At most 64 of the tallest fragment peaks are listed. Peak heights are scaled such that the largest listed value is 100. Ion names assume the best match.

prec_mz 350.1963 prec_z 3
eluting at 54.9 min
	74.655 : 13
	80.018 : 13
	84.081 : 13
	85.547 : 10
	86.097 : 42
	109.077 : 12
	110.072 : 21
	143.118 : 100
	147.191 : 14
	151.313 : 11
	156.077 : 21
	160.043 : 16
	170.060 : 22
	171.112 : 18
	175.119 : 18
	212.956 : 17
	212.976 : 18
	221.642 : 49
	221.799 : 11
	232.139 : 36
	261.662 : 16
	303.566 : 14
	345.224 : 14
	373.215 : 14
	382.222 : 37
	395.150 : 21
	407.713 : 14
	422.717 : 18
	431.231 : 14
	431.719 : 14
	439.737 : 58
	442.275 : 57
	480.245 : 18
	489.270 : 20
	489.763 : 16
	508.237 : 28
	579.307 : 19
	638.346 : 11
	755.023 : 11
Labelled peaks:
* 175.119 = y1
* 232.139 = y2
* 345.224 = y3
* 442.275 = y4
* 221.642 = y4²⁺
* 439.737 = y8²⁺
* 489.270 = y9²⁺
* 171.112 = b2
* 395.150 = b4
* 508.237 = b5
* 143.118 = a2
* 86.097 = immonium L/I
Likeliest peptide: AVDSLVPIGR + a sodium ion in place of a proton (+21.982 Da) (site open), 90%
Protein's organism: Bos taurus | Measured neutral mass: 1047.567 Da

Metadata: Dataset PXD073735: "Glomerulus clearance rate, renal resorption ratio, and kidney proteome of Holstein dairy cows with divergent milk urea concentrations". The biological source of the sample is Bos taurus. The sample: strain: German Holstein; material: kidney cortex and medulla; medium: total mixed ration, 15% crude protein. Proteins were subjected to digestion with trypsin. MS/MS acquired on Q Exactive HF.